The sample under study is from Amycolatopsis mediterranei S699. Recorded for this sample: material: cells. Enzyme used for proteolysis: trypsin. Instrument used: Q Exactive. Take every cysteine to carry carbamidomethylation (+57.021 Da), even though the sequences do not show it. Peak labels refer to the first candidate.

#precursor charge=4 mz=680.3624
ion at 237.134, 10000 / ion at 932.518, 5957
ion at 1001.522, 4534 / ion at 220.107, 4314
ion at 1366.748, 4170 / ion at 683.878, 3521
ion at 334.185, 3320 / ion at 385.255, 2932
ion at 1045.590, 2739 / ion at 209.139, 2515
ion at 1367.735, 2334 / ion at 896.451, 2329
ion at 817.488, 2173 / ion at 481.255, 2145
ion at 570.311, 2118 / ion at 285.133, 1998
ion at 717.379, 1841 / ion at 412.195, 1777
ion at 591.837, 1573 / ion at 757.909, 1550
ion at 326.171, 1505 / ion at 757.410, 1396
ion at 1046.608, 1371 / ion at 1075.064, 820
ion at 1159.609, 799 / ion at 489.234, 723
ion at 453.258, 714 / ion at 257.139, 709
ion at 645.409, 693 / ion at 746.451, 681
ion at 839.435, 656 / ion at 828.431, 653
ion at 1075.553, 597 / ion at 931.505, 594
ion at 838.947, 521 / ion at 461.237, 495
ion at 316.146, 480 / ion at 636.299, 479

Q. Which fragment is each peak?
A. y3 (385.255), y5 (645.409), y6 (746.451), y7 (817.488), y8 (932.518), y9 (1045.590), y10++ (591.837), y12 (1366.748), y12++ (683.878), y13++ (757.410), y14++ (838.947), y15++ (896.451), y17++ (1001.522), y18++ (1075.064), b2 (237.134), b3 (334.185), b5 (570.311), b6 (717.379), a2 (209.139), int(HF-CO) (257.139), int(HF) (285.133), int(PLD) (326.171), int(PVHF) (481.255), int(PLDY) (489.234), int(PLDYF) (636.299), y13++ isotope (757.909)

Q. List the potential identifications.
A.
1) VHPVHFPLDYFPSHIDATFIPLR	99%

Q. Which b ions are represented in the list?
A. b2, b3, b5 and b6.

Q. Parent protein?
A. Glycine amidinotransferase (RAM_32010, A0A9R0P264), residues 235 to 257.

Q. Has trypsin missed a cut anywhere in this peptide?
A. Missed sites: 0.

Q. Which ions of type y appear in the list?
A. y3, y5, y6, y7, y8, y9, y10, y12, y13, y14, y15, y17 and y18.